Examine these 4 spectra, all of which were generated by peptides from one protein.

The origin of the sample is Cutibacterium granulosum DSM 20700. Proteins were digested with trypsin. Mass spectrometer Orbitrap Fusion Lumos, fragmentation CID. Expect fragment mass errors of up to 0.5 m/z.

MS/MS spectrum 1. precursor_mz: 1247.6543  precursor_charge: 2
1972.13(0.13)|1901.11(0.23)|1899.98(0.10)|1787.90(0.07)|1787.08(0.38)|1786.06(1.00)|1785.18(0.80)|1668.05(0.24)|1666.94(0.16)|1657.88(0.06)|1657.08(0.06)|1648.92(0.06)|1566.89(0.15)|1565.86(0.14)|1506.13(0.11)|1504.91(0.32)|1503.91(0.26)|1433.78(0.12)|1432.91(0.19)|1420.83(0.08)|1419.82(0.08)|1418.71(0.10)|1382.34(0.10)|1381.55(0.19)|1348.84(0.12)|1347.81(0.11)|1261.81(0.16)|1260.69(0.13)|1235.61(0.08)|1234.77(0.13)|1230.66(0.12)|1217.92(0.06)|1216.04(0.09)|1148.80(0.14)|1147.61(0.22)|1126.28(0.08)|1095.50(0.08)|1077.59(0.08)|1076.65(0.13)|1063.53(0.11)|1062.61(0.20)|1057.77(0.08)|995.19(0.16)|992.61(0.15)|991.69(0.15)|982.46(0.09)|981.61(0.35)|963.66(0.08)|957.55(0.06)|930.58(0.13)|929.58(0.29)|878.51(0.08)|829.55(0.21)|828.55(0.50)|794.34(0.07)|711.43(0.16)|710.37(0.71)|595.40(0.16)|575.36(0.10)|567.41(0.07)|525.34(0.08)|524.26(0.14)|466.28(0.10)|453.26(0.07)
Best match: MIHAAADPAIAGDIAFTPGVVEATR - fairly high
Explained peaks:
* 575.36 = y5
* 828.55 = y8
* 929.58 = y9
* 1076.65 = y10
* 1147.61 = y11
* 1260.69 = y12
* 1432.91 = y14
* 1503.91 = y15
* 1785.18 = y18
* 1899.98 = y19
* 453.26 = b4
* 524.26 = b5
* 595.40 = b6
* 710.37 = b7
* 878.51 = b9
* 991.69 = b10
* 1062.61 = b11
* 1234.77 = b13
* 1347.81 = b14
* 1418.71 = b15
* 1565.86 = b16
* 1666.94 = b17
* 1648.92 = b17-H2O
* 567.41 = a6
* 963.66 = a10
* 711.43 = b7 M+1
* 829.55 = y8 M+1
* 930.58 = y9 M+1
* 1063.53 = b11 M+1
* 1077.59 = y10 M+1
* 1148.80 = y11 M+1
* 1235.61 = b13 M+1
* 1419.82 = b15 M+1
* 1433.78 = y14 M+1
* 1566.89 = b16 M+1
* 1786.06 = y18 M+1

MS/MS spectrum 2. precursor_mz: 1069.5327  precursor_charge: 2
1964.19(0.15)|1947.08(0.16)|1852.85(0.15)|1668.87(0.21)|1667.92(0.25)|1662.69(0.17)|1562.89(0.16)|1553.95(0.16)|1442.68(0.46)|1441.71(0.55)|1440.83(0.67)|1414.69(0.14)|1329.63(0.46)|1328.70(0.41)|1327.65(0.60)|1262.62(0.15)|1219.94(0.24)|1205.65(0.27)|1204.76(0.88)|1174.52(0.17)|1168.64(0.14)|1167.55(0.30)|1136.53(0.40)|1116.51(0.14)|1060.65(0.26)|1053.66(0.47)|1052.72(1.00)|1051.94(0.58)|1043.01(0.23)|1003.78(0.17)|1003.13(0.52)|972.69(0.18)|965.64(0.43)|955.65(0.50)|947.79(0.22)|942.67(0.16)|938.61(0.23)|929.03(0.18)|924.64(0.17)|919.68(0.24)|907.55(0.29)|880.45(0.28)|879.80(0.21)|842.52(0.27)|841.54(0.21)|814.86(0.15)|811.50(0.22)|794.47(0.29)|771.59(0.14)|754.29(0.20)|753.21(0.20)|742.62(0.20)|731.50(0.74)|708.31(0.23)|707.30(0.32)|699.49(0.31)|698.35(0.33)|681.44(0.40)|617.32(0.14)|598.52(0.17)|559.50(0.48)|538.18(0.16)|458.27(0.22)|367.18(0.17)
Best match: ALASGANILC[Carbamidomethyl]DSSM[Oxidation]TATGIIR - high
Explained peaks:
* 458.27 = y4
* 559.50 = y5
* 731.50 = y7
* 965.64 = y9
* 1052.72 = y10
* 1167.55 = y11
* 1327.65 = y12
* 1440.83 = y13
* 1553.95 = y14
* 1667.92 = y15
* 698.35 = b8
* 811.50 = b9
* 1964.19 = b20
* 681.44 = b8-NH3
* 794.47 = b9-NH3
* 1562.89 = b16-NH3
* 1662.69 = b17-H2O
* 1947.08 = b20-NH3
* 1060.65 = parent-H2O++
* 1053.66 = y10 M+1
* 1168.64 = y11 M+1
* 1328.70 = y12 M+1
* 1441.71 = y13 M+1
* 1668.87 = y15 M+1

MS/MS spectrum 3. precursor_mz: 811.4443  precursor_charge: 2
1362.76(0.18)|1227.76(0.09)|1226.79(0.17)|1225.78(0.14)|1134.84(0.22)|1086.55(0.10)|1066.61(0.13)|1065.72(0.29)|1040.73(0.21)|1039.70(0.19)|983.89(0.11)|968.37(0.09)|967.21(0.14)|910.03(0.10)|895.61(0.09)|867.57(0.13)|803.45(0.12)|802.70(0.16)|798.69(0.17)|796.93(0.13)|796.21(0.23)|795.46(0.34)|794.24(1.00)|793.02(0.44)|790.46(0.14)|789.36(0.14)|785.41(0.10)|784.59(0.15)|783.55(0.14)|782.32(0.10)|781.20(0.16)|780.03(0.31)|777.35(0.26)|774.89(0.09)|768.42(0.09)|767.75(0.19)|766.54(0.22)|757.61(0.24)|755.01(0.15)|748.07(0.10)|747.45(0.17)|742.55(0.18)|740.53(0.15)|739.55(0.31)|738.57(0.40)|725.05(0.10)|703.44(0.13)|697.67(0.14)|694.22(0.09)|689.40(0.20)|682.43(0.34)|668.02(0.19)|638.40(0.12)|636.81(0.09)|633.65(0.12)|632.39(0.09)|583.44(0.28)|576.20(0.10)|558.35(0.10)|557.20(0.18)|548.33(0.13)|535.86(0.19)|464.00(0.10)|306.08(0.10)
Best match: SRLPEGVQVVC[Carbamidomethyl]HIK - high
Explained peaks:
* 1039.70 = y9
* 633.65 = y11++
* 583.44 = b5
* 867.57 = b8
* 1065.72 = b10
* 1225.78 = b11
* 1362.76 = b12
* 638.40 = y5-H2O
* 738.57 = b13++ or y6-NH3
* 802.70 = parent-H2O++
* 1066.61 = b10 M+1

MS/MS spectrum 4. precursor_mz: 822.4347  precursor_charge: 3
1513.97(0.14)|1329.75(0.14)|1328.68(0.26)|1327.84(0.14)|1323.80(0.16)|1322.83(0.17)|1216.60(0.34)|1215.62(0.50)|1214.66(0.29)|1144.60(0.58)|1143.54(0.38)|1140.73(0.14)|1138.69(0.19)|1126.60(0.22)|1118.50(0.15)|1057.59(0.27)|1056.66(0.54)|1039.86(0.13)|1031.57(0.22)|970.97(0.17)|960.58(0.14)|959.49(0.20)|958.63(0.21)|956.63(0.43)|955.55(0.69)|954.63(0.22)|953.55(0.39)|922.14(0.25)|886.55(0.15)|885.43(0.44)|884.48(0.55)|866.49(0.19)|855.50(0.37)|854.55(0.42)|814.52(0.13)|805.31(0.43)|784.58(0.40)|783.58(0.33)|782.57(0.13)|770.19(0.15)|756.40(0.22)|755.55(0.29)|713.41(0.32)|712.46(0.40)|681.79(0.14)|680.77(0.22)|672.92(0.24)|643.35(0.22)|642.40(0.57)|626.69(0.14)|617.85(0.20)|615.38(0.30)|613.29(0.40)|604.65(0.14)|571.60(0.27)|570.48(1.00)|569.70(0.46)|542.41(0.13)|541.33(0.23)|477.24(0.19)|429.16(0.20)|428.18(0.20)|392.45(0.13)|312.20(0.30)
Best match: RGGSAIAVAAVNAIASTAELTNDHR - high
Explained peaks:
* 312.20 = y2
* 541.33 = y4
* 642.40 = y5
* 884.48 = y7
* 955.55 = y8
* 1056.66 = y9
* 1143.54 = y10
* 1214.66 = y11
* 1327.84 = y12
* 429.16 = b5
* 613.29 = b7
* 712.46 = b8
* 783.58 = b9
* 392.45 = b9++
* 854.55 = b10
* 953.55 = b11
* 1138.69 = b13
* 569.70 = b13++
* 626.69 = b14++
* 1322.83 = b15
* 866.49 = y7-H2O
* 782.57 = b18-H2O++
* 755.55 = y6 or a9
* 1126.60 = y23++ or y10-NH3
* 643.35 = y5 M+1
* 954.63 = b11 M+1
* 956.63 = y8 M+1
* 1057.59 = y9 M+1
* 1323.80 = b15 M+1

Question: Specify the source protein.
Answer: Precorrin-8X methylmutase (cobH, U1F8L2).

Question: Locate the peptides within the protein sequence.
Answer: MIHAAADPAIAGDIAFTPGVVEATR (38-62), ALASGANILCDSSMTATGIIR (64-84), SRLPEGVQVVCHIK (85-98), RGGSAIAVAAVNAIASTAELTNDHR (191-215).

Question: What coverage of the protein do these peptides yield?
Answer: 85 of 215 residues covered (40%).